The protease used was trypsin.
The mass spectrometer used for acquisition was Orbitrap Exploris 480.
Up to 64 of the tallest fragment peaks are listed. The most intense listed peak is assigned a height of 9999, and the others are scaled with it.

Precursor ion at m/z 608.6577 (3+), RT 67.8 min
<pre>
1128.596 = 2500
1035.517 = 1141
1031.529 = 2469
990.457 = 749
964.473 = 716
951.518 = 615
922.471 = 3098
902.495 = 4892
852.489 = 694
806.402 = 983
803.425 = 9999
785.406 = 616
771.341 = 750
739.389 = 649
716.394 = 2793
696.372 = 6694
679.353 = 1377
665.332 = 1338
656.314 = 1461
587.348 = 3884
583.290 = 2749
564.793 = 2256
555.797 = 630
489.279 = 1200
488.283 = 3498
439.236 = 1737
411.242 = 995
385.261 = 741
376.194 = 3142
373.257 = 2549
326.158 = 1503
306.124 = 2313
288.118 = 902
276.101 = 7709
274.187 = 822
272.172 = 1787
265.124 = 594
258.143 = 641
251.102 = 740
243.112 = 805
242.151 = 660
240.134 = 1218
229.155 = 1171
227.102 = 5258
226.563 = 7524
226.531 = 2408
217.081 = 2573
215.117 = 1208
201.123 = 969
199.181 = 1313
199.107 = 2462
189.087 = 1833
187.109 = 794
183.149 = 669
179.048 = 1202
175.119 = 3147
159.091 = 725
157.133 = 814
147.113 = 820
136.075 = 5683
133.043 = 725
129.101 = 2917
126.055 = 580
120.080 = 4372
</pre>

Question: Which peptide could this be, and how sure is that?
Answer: KEPPMLPEVSEVDVVR 0.99

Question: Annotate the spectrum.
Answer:
  803.425 y7
  696.372 b6
  227.102 internal EP
  902.495 y8
  587.348 y5
  488.283 y4
  175.119 y1
  922.471 b8
  716.394 y6
  583.290 b5
  217.081 internal SE
  373.257 y3
  1128.596 y10
  1031.529 y9
  199.107 internal EP-CO
  564.793 y10 2+
  189.087 internal SE-CO
  439.236 internal PPML
  679.353 b6-NH3
  665.332 internal PPMLPE
  240.134 b2-H2O
  274.187 y2
  187.109 internal VS
  258.143 b2
  555.797 y10-H2O 2+
  785.406 y7-H2O

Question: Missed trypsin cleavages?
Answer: Yes: after K1 (1 in all).